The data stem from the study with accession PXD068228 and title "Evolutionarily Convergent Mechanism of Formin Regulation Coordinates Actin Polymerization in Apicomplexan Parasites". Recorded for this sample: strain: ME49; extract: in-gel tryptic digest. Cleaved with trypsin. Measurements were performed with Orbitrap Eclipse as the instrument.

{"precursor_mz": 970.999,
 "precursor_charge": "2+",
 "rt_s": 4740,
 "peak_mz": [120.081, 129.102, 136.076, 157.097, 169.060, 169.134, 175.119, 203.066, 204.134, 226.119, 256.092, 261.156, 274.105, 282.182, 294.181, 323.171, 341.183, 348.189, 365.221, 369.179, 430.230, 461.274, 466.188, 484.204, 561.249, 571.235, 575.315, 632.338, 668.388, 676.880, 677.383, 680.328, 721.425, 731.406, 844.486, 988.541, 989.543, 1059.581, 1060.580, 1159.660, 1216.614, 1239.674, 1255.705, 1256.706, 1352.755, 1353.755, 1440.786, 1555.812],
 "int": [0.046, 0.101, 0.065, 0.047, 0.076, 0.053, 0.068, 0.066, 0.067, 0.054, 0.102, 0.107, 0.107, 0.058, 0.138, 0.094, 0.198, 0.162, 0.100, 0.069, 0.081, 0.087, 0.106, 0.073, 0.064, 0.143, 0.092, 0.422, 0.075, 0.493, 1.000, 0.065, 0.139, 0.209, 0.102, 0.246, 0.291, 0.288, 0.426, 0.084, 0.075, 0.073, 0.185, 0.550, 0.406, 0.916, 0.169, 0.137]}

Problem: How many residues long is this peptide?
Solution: Residue count: 21.

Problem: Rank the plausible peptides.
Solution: EGSLDSPPVAGSLVGNLSGGK (confidence 99%)

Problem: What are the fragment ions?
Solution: 129.10 = y1-H2O, 169.06 = b2-H2O, 204.13 = y2, 256.09 = b3-H2O, 261.16 = y3, 274.11 = b3, 294.18 = internal PPV, 348.19 = y4, 365.22 = internal PPVA, 369.18 = b4-H2O, 461.27 = y5, 484.20 = b5-H2O, 571.24 = b6-H2O, 575.32 = y6, 632.34 = y7, 676.88 = y15^2, 731.41 = y8, 844.49 = y9, 988.54 = y11, 989.54 = y11+i, 1059.58 = y12, 1255.71 = y14, 1352.76 = y15

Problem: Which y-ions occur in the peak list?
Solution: y2, y3, y4, y5, y6, y7, y8, y9, y11, y12, y14 and y15.